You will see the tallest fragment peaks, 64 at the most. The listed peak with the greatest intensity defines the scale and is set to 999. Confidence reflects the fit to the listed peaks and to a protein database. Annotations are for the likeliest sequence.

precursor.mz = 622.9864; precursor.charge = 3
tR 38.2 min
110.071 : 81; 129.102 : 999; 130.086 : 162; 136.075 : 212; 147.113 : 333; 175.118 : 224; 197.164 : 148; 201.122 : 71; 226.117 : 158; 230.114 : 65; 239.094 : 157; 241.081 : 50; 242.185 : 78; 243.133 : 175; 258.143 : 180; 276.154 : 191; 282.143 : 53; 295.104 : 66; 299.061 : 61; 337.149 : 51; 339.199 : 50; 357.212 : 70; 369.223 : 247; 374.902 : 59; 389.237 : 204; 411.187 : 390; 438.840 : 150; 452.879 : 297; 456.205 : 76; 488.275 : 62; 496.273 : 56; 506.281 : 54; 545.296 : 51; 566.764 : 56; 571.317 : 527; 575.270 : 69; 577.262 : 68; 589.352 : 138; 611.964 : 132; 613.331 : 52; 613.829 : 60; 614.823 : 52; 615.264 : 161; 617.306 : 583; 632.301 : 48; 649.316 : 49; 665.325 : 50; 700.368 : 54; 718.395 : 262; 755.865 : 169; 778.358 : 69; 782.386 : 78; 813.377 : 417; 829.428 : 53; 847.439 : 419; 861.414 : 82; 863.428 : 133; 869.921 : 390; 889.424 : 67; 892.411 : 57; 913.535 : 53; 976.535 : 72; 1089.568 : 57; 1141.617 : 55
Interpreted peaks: [(147.113, "y1 +K"), (276.154, "y2 +E"), (389.237, "y3 +L"), (589.352, "y5 +SL"), (718.395, "y6 +E"), (847.439, "y7 +E"), (488.275, "y8++ +K"), (1089.568, "y9 +N"), (545.296, "y9++"), (755.865, "y12++ +YEE"), (813.377, "y13++ +N(+0.98)"), (869.921, "y14++ +L"), (242.185, "b2 +KL"), (357.212, "b3 +N(+0.98)"), (649.316, "b5 +YE"), (778.358, "b6 +E"), (892.411, "b7 +N"), (575.270, "b9++ +KE"), (129.102, "y1-H2O"), (130.086, "y1-NH3"), (258.143, "y2-H2O"), (829.428, "y7-H2O"), (665.325, "y11-H2O++"), (861.414, "y14-NH3++"), (339.199, "b3-H2O"), (566.764, "b9-NH3++"), (617.306, "prec-NH3+++"), (201.122, "SL internal"), (243.133, "LE internal"), (136.075, "immonium Y")]
Match: KLN(+0.98)YEENKEESLLEK (prob. 90%)
Modified residues: deamidation on N3
Molecular formula: C81H131N19O31
Calculated mass: 1865.9258 Da
Precursor mass error: +6.2 ppm
Backbone bonds with an ion: 12 of 14
Protein match: Structural maintenance of chromosomes protein 2 (SMC2, O95347)
Taxon: Homo sapiens
Neutral mass: 1865.937 Da
Stretches of unproven order: Y4-E5, S11-L12

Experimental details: Sampled organism(s): Homo sapiens. Protease for the digest: trypsin. Fragmentation = HCD.